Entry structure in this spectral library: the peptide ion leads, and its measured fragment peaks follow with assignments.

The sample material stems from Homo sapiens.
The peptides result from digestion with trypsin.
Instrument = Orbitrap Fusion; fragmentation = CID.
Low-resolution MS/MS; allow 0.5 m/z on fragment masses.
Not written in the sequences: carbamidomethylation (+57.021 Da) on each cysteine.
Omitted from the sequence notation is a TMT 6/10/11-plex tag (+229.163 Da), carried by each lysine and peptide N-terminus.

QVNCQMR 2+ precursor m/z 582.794
175.1	10	y1
230.1	19	?
289.1	15	y2-17
330.2	15	a1
357.4	7	?
358.2	34	b1
359.2	9	b1 isotope
366.2	15	?
376.2	10	?
430.5	7	?
432.8	6	?
457.4	23	b2
458.4	11	?
473.2	6	?
474.3	7	?
481.3	6	?
496.0	8	?
529.0	9	?
530.3	20	?
537.4	31	?
543.4	9	a3
544.6	11	?
547.0	34	?
549.4	7	?
550.6	44	?
551.5	45	?
552.4	9	?
553.8	9	?
554.9	9	?
556.6	8	?
560.0	17	?
560.9	15	?
562.0	20	?
562.8	16	?
564.4	32	?
565.3	22	?
566.0	11	?
566.9	6	?
568.0	15	?
568.6	7	?
571.3	41	b3
572.2	9	b3 isotope
573.6	88	p-18^2+
574.4	100	?
576.5	8	?
577.3	10	y4-17
692.3	8	?
708.3	18	y5
731.5	13	b4
795.7	7	?
807.4	44	y6
808.4	18	y6 isotope
848.5	7	?
859.4	29	b5
860.4	19	b5 isotope
935.5	12	?
936.5	8	?
990.5	30	b6
991.5	7	b6 isotope
1006.4	43	?
1007.5	48	?
1008.5	37	?
1009.5	31	?
1010.5	13	?
Certainty: very strong

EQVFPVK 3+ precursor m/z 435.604
169.1	1	?
197.1	1	?
269.4	1	?
286.7	100	y3^2+
287.8	3	?
293.9	4	?
310.3	1	?
341.9	1	?
344.1	1	?
351.6	3	?
352.5	2	?
353.3	6	?
359.5	1	?
360.4	20	y4^2+
361.1	2	?
367.3	71	b4^2+
368.3	1	?
376.3	11	y1
377.3	2	y1 isotope
407.5	1	?
414.1	2	?
415.0	2	?
415.9	7	b5^2+
416.9	2	?
418.1	1	?
420.1	3	?
423.4	2	?
424.3	2	?
426.5	5	?
427.5	3	?
429.1	3	?
429.7	23	p-18^3+
451.2	2	?
465.1	5	?
465.8	3	?
475.3	6	y2
487.2	2	?
571.5	5	?
572.4	86	y3
573.4	23	y3 isotope
574.4	3	?
585.4	4	?
586.4	52	b3
587.3	12	b3 isotope
588.3	2	?
732.7	3	?
733.4	37	b4
734.4	15	b4 isotope
735.3	2	?
Certainty: very strong

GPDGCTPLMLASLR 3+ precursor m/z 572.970
278.2	2	?
288.2	5	y2
289.2	2	?
349.8	2	?
354.8	2	?
363.8	19	?
364.7	2	?
375.2	8	y3
376.2	7	?
395.3	1	?
409.4	5	?
443.3	1	?
446.3	11	y4
447.2	4	y4 isotope
448.0	1	?
448.8	2	?
449.8	2	?
451.0	28	y8^2+
451.9	11	?
457.8	3	b7^2+
463.3	3	?
464.2	1	?
499.3	1	?
501.5	4	y9^2+
505.8	2	?
514.5	8	b8^2+
515.3	1	?
537.1	100	?
538.3	2	?
555.4	5	?
556.3	3	?
558.5	2	?
559.3	7	y5
560.4	6	?
561.7	10	?
562.5	3	?
567.2	4	?
580.1	3	?
580.8	3	?
620.2	4	?
620.9	4	?
625.4	2	?
628.0	1	?
636.7	11	b10^2+
637.4	7	?
663.2	3	?
664.0	8	?
672.4	20	?
673.4	2	?
690.4	5	y6
691.5	3	?
706.6	2	?
715.7	3	?
716.3	7	b5
717.2	2	b5 isotope
763.4	5	?
772.5	3	?
817.4	9	b6
818.4	11	?
819.4	3	?
900.6	7	y8
901.5	8	?
902.5	4	?
1028.6	2	?
Certainty: very strong

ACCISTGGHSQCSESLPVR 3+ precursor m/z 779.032
371.2	65	y3
461.2	11	b2
484.4	14	y4
571.4	55	y5
572.5	12	y5 isotope
573.4	64	?
587.4	76	b9^2+
608.0	18	?
621.6	44	?
622.3	10	?
630.7	59	b10^2+
631.4	13	?
639.8	11	?
641.5	16	?
650.4	41	y11^2+
685.7	30	?
695.0	35	b11^2+
695.8	14	?
698.5	16	?
700.4	16	y6
707.4	20	y13^2+
725.3	11	?
729.6	13	?
734.4	28	b4
746.5	19	?
748.9	22	?
757.9	25	y14^2+
760.0	12	?
761.1	51	?
763.7	17	?
764.5	19	?
767.4	100	?
768.2	13	?
769.2	14	?
770.0	13	?
773.1	54	p-18^3+
787.5	43	y7
797.2	15	?
809.4	12	b13-18^2+
818.4	12	b13^2+
821.4	23	b5
873.7	13	?
874.6	16	?
883.0	41	b14^2+
917.5	60	?
922.3	19	?
926.4	24	b15^2+
947.5	60	y8
948.6	27	y8 isotope
974.1	73	b16-18^2+
979.5	22	b7
983.0	28	b16^2+
1018.3	11	?
1036.5	78	b8
1037.5	22	b8 isotope
1058.6	14	?
1075.5	51	y9
1076.5	23	y9 isotope
1080.8	12	?
1081.8	14	?
1089.1	13	?
1090.5	13	?
1162.6	99	y10
1163.6	40	y10 isotope
Certainty: very strong